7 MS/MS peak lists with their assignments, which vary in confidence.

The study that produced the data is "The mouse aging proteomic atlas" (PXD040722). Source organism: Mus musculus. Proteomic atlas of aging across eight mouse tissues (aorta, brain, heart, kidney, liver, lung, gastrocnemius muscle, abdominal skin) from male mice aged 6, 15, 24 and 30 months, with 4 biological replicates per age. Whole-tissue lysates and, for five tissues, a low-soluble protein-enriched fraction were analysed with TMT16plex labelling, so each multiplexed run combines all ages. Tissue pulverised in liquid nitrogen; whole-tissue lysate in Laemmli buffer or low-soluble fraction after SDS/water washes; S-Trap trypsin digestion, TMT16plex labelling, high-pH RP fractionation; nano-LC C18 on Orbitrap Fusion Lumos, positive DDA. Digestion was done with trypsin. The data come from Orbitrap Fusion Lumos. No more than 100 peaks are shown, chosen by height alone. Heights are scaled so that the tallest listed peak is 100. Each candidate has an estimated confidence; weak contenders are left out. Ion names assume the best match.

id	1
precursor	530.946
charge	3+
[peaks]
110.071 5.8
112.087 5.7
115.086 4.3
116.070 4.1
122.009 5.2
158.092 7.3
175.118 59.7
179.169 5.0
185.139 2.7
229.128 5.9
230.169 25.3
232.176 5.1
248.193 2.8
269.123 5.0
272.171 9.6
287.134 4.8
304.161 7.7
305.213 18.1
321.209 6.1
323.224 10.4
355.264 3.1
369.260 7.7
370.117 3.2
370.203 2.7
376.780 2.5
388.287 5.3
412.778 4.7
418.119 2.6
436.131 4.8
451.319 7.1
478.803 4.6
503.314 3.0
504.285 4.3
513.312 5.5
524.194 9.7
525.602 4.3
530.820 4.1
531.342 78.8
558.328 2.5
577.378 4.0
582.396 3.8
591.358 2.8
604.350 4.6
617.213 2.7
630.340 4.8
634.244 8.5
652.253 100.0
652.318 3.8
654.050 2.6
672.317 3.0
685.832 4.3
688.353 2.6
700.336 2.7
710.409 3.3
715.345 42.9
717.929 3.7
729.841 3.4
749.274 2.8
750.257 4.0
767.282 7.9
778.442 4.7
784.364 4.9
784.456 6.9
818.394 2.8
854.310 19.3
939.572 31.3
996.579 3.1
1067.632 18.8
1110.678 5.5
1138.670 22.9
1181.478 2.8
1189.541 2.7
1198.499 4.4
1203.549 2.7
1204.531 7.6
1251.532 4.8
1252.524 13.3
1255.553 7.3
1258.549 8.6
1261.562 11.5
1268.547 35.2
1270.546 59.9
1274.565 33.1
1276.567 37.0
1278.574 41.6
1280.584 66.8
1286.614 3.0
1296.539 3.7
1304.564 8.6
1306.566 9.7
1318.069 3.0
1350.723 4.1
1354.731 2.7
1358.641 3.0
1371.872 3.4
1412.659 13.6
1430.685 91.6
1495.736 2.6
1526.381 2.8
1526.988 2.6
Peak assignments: 175.118 is y1, 304.161 is y2, 524.194 is y4, 652.253 is y5, 767.282 is y6, 854.310 is y7, 369.260 is b1^2+, 412.778 is b2^2+, 939.572 is b3, 1067.632 is b4, 1138.670 is b5, 158.092 is y1-17, 287.134 is y2-17, 436.131 is y3-17, 634.244 is y5-18, 749.274 is y6-18, 750.257 is y6-17, 1110.678 is a5, 112.087 is imm. R-17, 305.213 is tag ion
Candidate: [+304.2071]-K[+304.2071]SDQAC[+45.9877]ER
Confidence: 0.90
Source protein: Presequence protease, mitochondrial (Pitrm1, Q8K411)

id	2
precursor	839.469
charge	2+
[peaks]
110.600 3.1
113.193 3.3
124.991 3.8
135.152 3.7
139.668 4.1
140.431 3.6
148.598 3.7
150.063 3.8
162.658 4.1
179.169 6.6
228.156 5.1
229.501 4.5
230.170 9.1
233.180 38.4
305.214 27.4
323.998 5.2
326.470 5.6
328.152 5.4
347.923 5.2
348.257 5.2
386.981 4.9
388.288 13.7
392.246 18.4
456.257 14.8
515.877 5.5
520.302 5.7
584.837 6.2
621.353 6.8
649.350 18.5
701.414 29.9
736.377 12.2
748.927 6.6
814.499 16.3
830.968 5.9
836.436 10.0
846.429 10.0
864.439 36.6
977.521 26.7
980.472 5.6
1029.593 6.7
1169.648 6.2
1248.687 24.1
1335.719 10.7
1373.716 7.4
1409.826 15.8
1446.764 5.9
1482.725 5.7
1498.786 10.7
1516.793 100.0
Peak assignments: 701.414 is y3, 814.499 is y4, 1029.593 is y6, 392.246 is b1, 520.302 is b2, 649.350 is b3, 736.377 is b4, 864.439 is b5, 977.521 is b6, 1409.826 is b7, 748.927 is b8^2+, 846.429 is b5-18, 621.353 is a3, 305.214 is tag ion, 135.152 is reporter
Candidate: (tmtpro)-SQESQIK(tmtpro)SY
Confidence: 0.99
Elemental formula: C61[13C]14H122N14[15N]4O24 | Cleavage: one end was not made by the enzyme

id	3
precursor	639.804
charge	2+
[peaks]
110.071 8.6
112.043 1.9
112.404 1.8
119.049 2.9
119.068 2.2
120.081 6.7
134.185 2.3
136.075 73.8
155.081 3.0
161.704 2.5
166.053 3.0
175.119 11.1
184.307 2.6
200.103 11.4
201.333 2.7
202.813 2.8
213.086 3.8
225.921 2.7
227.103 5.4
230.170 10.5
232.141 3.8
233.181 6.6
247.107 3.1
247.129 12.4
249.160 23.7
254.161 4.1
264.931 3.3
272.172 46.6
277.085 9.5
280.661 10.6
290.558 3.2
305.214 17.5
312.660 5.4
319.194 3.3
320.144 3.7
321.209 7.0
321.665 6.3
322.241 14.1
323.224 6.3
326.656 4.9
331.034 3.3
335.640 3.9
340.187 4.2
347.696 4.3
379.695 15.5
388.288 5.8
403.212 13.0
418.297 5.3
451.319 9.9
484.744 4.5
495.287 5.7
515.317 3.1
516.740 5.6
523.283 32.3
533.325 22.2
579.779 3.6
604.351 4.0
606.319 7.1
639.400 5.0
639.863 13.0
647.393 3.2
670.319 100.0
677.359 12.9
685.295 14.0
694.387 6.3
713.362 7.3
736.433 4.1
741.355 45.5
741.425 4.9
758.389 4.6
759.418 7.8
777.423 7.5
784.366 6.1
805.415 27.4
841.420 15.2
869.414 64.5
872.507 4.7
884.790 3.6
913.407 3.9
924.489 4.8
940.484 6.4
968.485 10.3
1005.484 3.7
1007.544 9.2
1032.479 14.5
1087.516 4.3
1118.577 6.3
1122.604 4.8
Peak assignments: 247.129 is y2, 523.283 is b1, 670.319 is b2, 741.355 is b3, 869.414 is b4, 1032.479 is b5, 606.319 is b2-64, 677.359 is b3-64, 805.415 is b4-64, 968.485 is b5-64, 495.287 is a1, 713.362 is a3, 841.420 is a4, 136.075 is imm. Y, 305.214 is tag ion
Candidate: (tmtpro)-W(diox)M(ox)AQYID
Confidence: 0.90
Elemental formula: C51[13C]7H84N10[15N]2O18S | Source protein: Small COPII coat GTPase SAR1B (Sar1b, Q9CQC9)

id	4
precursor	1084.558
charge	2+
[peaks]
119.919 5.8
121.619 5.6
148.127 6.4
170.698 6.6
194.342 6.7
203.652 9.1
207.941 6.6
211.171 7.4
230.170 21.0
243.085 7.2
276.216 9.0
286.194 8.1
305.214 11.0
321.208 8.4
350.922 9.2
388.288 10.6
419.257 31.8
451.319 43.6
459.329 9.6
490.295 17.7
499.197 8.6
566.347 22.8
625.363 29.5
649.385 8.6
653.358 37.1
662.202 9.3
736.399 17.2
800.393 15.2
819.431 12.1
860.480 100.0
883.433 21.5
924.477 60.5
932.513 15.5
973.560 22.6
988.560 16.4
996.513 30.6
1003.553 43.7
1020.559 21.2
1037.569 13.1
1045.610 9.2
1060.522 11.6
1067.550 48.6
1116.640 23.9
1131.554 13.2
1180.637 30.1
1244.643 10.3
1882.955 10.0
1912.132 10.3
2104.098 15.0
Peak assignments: 451.319 is y1, 566.347 is y2, 924.477 is y5, 1037.569 is y6, 419.257 is b1, 490.295 is b2, 653.358 is b3, 1060.522 is b6, 1131.554 is b7, 1244.643 is b8, 649.385 is y3-64, 860.480 is y5-64, 973.560 is y6-64, 625.363 is a3, 305.214 is tag ion
Candidate: (tmtpro)-NAYMM(diox)IALPNM(ox)DK(tmtpro)
Confidence: 0.45
Other possibilities: (tmtpro)-NAYM(diox)MIALPNM(ox)DK(tmtpro), 0.35; (tmtpro)-NAYM(diox)MIALP(ox)NMDK(tmtpro), 0.10
The peaks do not settle the modification site.
Source protein: Kynurenine 3-monooxygenase (Kmo, Q91WN4)

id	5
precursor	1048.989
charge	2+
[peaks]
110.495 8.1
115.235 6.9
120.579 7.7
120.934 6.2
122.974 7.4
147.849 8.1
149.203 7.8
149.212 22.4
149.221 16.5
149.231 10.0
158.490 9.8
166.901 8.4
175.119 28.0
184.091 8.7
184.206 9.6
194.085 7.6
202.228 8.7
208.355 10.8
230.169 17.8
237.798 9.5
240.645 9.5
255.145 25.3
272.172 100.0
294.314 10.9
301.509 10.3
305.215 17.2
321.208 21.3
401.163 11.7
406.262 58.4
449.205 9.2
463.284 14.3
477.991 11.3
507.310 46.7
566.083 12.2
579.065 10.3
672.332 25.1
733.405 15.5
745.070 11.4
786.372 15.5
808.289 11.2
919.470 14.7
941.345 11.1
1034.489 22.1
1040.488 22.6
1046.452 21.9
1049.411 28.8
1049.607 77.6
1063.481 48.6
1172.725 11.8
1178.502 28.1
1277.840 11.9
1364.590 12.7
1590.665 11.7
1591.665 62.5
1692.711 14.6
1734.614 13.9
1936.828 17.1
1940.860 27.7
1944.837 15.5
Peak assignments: 175.119 is y1, 272.172 is y2, 672.332 is y6, 786.372 is y7, 1063.481 is y9, 1178.502 is y10, 1590.665 is y14, 406.262 is b1, 507.310 is b2, 733.405 is b4, 919.470 is b6, 1034.489 is b7, 255.145 is y2-17, 1046.452 is y9-17, 305.215 is tag ion
Candidate: (tmtpro)-TTPEADDW(kyn)SNPSSEPR
Confidence: 0.90
Elemental formula: C81[13C]7H134N22[15N]2O35 | Source protein: [Pyruvate dehydrogenase (acetyl-transferring)] kinase isozyme 3, mitochondrial (Pdk3, Q922H2)

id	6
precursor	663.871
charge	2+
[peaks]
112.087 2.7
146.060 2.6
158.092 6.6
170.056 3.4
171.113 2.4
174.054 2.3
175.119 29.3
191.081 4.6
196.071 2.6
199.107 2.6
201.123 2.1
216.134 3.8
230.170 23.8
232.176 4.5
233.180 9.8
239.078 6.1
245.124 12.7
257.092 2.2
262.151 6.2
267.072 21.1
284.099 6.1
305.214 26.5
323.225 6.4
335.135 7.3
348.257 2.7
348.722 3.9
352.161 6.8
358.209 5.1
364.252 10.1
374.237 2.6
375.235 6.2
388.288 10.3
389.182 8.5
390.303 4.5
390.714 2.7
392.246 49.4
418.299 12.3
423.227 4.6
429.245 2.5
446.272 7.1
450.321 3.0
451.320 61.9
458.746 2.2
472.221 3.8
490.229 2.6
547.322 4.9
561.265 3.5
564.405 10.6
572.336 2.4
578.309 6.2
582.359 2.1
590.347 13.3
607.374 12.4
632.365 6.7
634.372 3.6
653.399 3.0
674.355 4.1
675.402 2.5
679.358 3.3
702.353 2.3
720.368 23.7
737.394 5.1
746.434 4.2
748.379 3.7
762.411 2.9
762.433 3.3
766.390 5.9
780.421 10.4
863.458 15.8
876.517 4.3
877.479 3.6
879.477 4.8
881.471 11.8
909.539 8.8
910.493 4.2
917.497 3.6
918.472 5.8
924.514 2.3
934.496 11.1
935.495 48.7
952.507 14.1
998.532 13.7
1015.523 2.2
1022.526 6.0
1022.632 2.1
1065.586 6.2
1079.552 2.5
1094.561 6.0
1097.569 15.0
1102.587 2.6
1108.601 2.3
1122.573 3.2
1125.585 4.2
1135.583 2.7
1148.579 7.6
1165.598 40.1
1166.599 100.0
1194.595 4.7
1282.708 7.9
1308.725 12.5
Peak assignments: 175.119 is y1, 262.151 is y2, 375.235 is y3, 446.272 is y4, 547.322 is y5, 737.394 is y6, 935.495 is y8, 392.246 is b1, 590.347 is b3, 780.421 is b4, 881.471 is b5, 952.507 is b6, 1065.586 is b7, 158.092 is y1-17, 245.124 is y2-17, 358.209 is y3-17, 429.245 is y4-17, 720.368 is y6-17, 918.472 is y8-17, 572.336 is b3-18, 762.411 is b4-18, 863.458 is b5-18, 934.496 is b6-18, 364.252 is a1, 924.514 is a6, 389.182 is int PTW(kyn), 490.229 is int PTW(kyn)T, 561.265 is int PTW(kyn)TA, 674.355 is int PTW(kyn)TAL, 112.087 is imm. R-17, 305.214 is tag ion
Candidate: (tmtpro)-SPTW(kyn)TALSR
Confidence: 0.90
Elemental formula: C52[13C]7H96N14[15N]2O18 | Source protein: Sodium/potassium-transporting ATPase subunit alpha-2 (Atp1a2, Q6PIE5)

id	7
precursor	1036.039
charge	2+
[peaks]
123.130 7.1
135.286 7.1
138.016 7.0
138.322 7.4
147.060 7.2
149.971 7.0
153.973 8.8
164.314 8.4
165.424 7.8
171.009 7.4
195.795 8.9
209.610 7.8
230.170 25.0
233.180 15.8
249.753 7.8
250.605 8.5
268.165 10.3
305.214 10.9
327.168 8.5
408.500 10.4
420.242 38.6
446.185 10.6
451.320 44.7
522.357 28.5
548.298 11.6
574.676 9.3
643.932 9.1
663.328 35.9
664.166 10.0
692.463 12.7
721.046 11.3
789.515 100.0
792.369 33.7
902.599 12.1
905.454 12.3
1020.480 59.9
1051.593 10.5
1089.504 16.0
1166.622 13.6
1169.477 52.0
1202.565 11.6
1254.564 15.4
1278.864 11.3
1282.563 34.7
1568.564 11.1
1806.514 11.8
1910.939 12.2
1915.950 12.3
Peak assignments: 451.320 is y1, 522.357 is y2, 692.463 is y4, 789.515 is y5, 902.599 is y6, 1051.593 is y7, 1166.622 is y8, 420.242 is b1, 548.298 is b2, 663.328 is b3, 792.369 is b4, 905.454 is b5, 1020.480 is b6, 1169.477 is b7, 1282.563 is b8, 1254.564 is a8, 268.165 is int LPG, 305.214 is tag ion
Candidate: [+304.2071]-DQDEIDC[+45.9877]LPGLAK[+304.2071]
Confidence: 0.90
Source protein: Lysosomal protective protein (Ctsa, P16675)